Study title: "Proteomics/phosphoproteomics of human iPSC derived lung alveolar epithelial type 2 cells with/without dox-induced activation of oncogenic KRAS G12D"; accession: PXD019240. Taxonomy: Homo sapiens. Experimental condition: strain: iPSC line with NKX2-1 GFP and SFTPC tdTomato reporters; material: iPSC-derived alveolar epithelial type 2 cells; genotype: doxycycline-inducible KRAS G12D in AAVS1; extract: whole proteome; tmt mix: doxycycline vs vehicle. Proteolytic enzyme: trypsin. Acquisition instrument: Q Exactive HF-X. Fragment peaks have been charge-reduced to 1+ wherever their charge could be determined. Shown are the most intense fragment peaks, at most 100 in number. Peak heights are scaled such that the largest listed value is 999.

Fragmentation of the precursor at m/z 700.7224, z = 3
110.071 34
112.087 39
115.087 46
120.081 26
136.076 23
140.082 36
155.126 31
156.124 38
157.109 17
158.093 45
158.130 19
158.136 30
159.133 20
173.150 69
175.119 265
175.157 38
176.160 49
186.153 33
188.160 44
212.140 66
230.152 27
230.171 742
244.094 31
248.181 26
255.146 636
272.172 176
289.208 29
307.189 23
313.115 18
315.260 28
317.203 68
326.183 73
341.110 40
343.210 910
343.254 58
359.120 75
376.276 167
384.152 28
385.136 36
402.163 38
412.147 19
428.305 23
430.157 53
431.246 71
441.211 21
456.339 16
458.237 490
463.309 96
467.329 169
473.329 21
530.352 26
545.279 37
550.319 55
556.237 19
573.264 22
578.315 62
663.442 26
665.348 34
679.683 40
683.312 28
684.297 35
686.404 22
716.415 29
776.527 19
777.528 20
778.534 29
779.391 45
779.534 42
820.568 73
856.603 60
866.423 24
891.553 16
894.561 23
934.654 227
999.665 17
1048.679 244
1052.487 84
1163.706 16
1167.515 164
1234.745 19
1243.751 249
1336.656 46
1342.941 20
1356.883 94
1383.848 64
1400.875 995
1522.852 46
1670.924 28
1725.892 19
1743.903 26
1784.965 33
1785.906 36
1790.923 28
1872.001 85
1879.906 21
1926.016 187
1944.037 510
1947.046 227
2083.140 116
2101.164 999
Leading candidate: (tmt)-SNFSNSADDIK(tmt)SK(tmt)
Chance of being right: 0.90
Share of listed intensity explained: 21%; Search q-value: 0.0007; From protein: Chromobox protein homolog 5 (CBX5, P45973)
Peak assignments: imm. F = 120.081, tag ion = 230.171, a1 = 289.208, b1 = 317.203, y1 = 376.276, b2 = 431.246, y2 = 463.309, y4^2 = 467.329, a3 = 550.319, b3 = 578.315, b4 = 665.348, b5 = 779.391, y3 = 820.568, b6 = 866.423, y5 = 1048.679, b8 = 1052.487, y6 = 1163.706, b9 = 1167.515, y7 = 1234.745, y10 = 1522.852